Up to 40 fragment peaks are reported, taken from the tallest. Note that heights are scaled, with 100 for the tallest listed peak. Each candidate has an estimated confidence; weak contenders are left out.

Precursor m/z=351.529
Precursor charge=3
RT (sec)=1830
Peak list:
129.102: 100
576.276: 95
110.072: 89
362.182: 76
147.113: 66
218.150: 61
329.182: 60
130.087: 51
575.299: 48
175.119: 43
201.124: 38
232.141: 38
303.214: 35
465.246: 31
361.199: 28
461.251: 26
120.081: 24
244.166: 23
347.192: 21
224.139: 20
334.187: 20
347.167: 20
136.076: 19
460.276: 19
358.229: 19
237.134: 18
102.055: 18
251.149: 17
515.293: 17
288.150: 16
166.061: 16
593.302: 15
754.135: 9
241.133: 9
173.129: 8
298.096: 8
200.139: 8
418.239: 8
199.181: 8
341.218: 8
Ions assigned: {"102.055": "Imm-E", "110.072": "Imm-H", "129.102": "y1-H2O+", "130.087": "y1-NH3+", "147.113": "y1+", "200.139": "y2-H2O+", "201.124": "y2-NH3+", "218.150": "y2+", "224.139": "b2-H2O+", "237.134": "int. HV", "251.149": "int. IH", "288.150": "y5++", "329.182": "y3-H2O+", "347.192": "y3+", "361.199": "b3-H2O+", "362.182": "b3-NH3+", "460.276": "y4+", "461.251": "b4-NH3+", "465.246": "int. IHVD", "575.299": "y5+", "576.276": "b5-NH3+", "593.302": "b5+"}
Top hit: QIHVDIEAK
Assignment confidence: confident
Formula: C46H77N13O15
Bond coverage: 5 of 8
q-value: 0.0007
Source protein: Utrophin (UTRN, P46939)
Location: 681-689
Order not fixed by the main ion series: Q1-V4

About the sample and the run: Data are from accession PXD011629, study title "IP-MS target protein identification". Conditions of this sample: material: SDS-PAGE gel band of immunoprecipitate; treatment: immunoprecipitation with monoclonal antibody; extract: antibody pull-down, in-gel digest. Peptides were generated by digestion with trypsin. The fragmentation method was HCD.